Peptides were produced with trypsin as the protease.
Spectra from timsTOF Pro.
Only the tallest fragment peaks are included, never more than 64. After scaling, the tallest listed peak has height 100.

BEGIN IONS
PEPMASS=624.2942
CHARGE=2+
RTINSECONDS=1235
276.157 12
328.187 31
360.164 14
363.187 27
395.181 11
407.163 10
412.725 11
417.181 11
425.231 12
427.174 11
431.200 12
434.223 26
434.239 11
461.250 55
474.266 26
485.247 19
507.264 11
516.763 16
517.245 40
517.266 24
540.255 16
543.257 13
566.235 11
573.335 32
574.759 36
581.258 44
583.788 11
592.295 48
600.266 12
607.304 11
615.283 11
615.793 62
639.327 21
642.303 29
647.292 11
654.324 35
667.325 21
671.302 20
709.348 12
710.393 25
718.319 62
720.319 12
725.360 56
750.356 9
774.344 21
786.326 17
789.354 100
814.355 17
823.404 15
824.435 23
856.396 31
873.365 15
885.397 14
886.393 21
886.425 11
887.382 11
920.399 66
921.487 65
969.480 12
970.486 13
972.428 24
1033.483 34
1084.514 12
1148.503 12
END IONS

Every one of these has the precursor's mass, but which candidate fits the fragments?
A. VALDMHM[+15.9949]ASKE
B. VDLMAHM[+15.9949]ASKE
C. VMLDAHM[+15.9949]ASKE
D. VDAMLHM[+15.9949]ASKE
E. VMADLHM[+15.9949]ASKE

B, that is, VDLMAHM[+15.9949]ASKE. How many b and y ions does each candidate match? 11 for A, 17 for B, 13 for C, 14 for D and 12 for E.

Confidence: 0.99
Marked peaks: 276.157 is y2, 328.187 is b3, 363.187 is y3, 395.181 is y7 2+, 427.174 is int AHM[+15.9949]A, 434.223 is y4, 485.247 is y9-CH4SO 2+, 517.245 is y9 2+, 574.759 is y10 2+, 581.258 is y5, 592.295 is precursor-CH4SO 2+, 615.283 is precursor-H2O 2+, 639.327 is a6, 654.324 is y6-CH4SO, 667.325 is b6, 718.319 is y6, 725.360 is y7-CH4SO, 750.356 is b7-CH4SO, 789.354 is y7, 814.355 is b7, 856.396 is y8-CH4SO, 885.397 is b8, 920.399 is y8, 969.480 is y9-CH4SO, 970.486 is y9-CH4SO iso1, 972.428 is b9, 1033.483 is y9, 1084.514 is y10-CH4SO, 1148.503 is y10